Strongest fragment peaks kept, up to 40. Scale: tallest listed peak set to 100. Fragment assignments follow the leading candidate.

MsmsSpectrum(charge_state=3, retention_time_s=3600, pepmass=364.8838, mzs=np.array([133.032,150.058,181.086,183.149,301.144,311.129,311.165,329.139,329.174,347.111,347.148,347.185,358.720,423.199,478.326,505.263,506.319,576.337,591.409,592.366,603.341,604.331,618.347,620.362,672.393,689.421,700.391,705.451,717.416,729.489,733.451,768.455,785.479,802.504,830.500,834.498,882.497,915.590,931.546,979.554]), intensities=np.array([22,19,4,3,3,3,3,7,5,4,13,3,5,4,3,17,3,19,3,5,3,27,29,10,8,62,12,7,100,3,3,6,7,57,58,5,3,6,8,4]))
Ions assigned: y1 at 150.058, a2 at 183.149, int(PNHR) at 505.263, int(HRVL) at 506.319, int(PNHRV) at 604.331, b5 at 618.347, a6 at 689.421, b6-17 at 700.391, b6 at 717.416, y6 at 768.455, a7 at 802.504, b7 at 830.500, y7 at 882.497, y8 at 979.554
ID: LPNHRVLIM 99%
Modifications: none
Elemental formula: C49H85N15O11S
Monoisotopic mass: 1091.6274 Da
Precursor error: +2.0 ppm
Matched intensity: 71%
Protein: Putative protein-lysine deacylase ABHD14B (ABHD14B, Q96IU4)
Neutral mass: 1091.630 Da
Residues whose order the peaks leave open: H4-R5

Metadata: Organism(s): Homo sapiens. Sample conditions: material: primary tumor tissue (rectum); clinical group: rectum adenocarcinoma; extract: HLA class I peptides (W6/32 immunoprecipitation). The peptides were not produced by a protease digestion step. The experiment used Orbitrap Ascend as its mass spectrometer.